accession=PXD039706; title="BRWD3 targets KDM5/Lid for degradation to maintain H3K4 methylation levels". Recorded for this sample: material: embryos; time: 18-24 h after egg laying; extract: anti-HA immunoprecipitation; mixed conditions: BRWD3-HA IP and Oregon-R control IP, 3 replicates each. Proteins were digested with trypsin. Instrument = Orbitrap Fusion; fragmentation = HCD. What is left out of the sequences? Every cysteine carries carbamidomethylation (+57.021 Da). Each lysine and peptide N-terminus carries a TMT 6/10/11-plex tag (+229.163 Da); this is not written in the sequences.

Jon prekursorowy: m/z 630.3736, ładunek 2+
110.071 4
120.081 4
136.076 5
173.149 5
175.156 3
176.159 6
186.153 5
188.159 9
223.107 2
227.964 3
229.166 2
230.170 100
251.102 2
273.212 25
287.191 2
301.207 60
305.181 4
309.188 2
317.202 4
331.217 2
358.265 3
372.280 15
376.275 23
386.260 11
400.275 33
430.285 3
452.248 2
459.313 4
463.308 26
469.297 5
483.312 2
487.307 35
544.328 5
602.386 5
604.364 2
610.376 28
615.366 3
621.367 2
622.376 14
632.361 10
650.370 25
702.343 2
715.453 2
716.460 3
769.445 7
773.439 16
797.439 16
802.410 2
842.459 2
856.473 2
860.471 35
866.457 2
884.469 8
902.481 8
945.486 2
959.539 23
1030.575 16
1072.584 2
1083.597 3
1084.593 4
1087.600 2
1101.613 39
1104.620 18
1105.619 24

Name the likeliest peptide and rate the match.
AVSYFSK
Match probability: 99%

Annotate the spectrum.
376.275  y1
463.308  y2
610.376  y3
773.439  y4
860.471  y5
959.539  y6
301.207  b1
400.275  b2
487.307  b3
650.370  b4
797.439  b5
884.469  b6
358.265  y1-H2O
842.459  y5-H2O
469.297  b3-H2O
632.361  b4-H2O
866.457  b6-H2O
273.212  a1
372.280  a2
459.313  a3
622.376  a4
769.445  a5
856.473  a6
621.367  precursor-H2O^2
223.107  int(SY-CO)
251.102  int(SY)
120.081  F immonium
136.076  Y immonium
230.170  intact tag

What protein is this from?
Clathrin heavy chain (Chc, P29742), residues 1436 to 1442.

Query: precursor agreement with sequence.
Error -0.1 ppm vs. calculated m/z 630.3736.